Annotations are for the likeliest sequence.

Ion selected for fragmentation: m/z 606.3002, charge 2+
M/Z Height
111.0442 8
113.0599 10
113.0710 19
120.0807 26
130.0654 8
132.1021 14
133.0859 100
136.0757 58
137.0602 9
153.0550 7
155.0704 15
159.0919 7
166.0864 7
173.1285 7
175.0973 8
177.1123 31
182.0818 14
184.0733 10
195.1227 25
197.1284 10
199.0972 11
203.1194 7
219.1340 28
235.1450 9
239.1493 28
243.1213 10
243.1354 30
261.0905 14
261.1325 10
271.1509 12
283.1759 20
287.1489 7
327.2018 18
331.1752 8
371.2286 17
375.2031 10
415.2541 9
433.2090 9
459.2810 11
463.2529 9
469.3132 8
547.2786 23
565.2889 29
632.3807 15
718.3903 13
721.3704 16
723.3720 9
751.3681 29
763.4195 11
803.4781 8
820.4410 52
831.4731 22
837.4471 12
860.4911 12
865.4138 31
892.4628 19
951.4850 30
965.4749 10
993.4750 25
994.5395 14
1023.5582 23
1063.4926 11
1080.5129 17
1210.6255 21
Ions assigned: imm(F) (120.0807), y1 (132.1021), imm(W) (159.0919), y2 (219.1340), b2 (271.1509), b6 2+ (433.2090), b4-H2O (547.2786), b4 (565.2889), a5 (723.3720), b5 (751.3681), b6 (865.4138), a7 (965.4749), b7 (993.4750)
Likeliest peptide: NRFFWNQSL [99%]
Mods: none
Formula: C57H78N16O14
Theoretical neutral mass: 1210.5883 Da
Matched intensity: 22%
Cleavages seen: 6 of 8
Organism: Homo sapiens
Precursor neutral mass: 1210.586 Da
Stretches of unproven order: N1-R2

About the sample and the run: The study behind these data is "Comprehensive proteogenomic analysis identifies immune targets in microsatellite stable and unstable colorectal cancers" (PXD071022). The sample under study is from Homo sapiens. Sample conditions: material: primary tumor tissue (colon); clinical group: colorectal adenocarcinoma; extract: HLA class I peptides (W6/32 immunoprecipitation). The workflow contained no protease digestion step. The instrument was Orbitrap Ascend.